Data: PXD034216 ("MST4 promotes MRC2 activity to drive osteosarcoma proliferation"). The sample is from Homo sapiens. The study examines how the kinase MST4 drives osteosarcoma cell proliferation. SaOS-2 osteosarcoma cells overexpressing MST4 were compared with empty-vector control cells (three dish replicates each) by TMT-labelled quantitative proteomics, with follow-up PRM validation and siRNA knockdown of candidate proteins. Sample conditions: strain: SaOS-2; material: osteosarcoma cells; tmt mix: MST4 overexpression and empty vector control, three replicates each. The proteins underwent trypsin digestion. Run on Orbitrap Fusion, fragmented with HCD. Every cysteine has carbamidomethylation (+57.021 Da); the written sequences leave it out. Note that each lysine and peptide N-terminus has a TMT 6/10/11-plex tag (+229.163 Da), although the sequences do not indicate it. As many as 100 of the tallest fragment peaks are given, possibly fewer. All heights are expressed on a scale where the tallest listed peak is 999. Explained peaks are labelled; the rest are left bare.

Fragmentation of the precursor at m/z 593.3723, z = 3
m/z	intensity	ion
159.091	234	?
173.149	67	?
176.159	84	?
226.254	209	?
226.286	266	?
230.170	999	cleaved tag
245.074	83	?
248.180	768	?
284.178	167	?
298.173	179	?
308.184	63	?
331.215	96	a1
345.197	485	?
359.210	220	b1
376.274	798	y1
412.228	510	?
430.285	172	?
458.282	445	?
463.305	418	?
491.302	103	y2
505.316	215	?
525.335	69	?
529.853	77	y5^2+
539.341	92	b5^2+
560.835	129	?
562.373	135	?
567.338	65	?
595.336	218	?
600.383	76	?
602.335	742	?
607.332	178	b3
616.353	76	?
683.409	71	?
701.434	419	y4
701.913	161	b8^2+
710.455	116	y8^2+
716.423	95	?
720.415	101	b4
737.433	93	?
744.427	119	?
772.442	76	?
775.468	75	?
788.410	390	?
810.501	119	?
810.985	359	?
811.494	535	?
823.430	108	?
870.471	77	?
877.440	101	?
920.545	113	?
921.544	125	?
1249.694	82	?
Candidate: EFTIKPLDK
Match confidence: 0.99
Modifications: only the fixed ones | Monoisotopic mass: 1777.0958 Da | Explained intensity: 29% | Taxon: Homo sapiens